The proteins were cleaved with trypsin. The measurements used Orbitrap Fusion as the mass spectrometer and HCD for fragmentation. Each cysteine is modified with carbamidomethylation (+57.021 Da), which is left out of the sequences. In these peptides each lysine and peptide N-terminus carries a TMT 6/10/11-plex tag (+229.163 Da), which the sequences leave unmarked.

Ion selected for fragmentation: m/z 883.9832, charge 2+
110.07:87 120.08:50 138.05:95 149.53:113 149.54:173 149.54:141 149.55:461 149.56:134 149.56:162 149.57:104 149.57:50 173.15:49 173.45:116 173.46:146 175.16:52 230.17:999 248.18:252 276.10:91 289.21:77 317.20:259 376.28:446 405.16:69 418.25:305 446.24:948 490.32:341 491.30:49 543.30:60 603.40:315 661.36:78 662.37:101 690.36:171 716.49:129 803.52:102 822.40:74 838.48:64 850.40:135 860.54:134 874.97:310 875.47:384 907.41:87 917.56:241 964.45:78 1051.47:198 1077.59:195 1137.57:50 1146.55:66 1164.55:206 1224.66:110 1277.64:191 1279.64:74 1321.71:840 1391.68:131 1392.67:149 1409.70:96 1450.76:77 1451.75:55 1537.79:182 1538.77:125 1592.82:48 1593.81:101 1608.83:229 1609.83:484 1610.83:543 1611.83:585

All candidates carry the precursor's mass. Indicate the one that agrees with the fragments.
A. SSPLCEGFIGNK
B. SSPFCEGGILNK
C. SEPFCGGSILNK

Option C.

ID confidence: 99%
Fragment ions: 120.08 [imm F]; 230.17 [intact tag]; 289.21 [a1]; 317.20 [b1]; 376.28 [y1]; 405.16 [internal PFC]; 418.25 [a2]; 446.24 [b2]; 490.32 [y2]; 543.30 [b3]; 603.40 [y3]; 661.36 [y10++]; 662.37 [a4]; 690.36 [b4]; 716.49 [y4]; 803.52 [y5]; 822.40 [a5]; 850.40 [b5]; 860.54 [y6]; 874.97 [p-H2O++]; 875.47 [p-NH3++]; 907.41 [b6]; 917.56 [y7]; 964.45 [b7]; 1051.47 [b8]; 1077.59 [y8]; 1146.55 [b9-H2O]; 1164.55 [b9]; 1224.66 [y9]; 1277.64 [b10]; 1321.71 [y10]; 1391.68 [b11]; 1392.67 [b11 M+1]; 1450.76 [y11]